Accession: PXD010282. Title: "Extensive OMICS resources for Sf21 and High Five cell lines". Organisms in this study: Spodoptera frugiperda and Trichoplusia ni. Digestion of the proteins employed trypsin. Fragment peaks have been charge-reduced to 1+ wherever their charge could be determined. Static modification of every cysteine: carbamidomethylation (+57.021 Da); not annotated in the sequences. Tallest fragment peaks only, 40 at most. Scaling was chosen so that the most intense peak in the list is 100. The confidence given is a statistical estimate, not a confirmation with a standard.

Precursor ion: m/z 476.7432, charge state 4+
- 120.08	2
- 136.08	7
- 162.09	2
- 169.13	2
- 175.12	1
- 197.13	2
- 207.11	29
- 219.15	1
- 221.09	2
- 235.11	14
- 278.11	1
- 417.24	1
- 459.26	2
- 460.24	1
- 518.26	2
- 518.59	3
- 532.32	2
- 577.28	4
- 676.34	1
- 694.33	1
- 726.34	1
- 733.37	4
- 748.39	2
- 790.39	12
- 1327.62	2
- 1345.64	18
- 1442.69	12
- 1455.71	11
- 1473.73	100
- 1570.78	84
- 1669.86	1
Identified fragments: 532.32 = y4, 748.39 = y6, 1473.73 = y12, 1570.78 = y13, 1669.86 = y14, 235.11 = b2, 1455.71 = y12-H2O, 207.11 = a2, 169.13 = internal-VP-CO, 197.13 = internal-VP, 726.34 = internal-PVRDEE, 120.08 = immonium F
Candidates: {"SFVPPVRDEESETQRK": "high"}
Mods: none
Precursor mass error: +0.1 ppm
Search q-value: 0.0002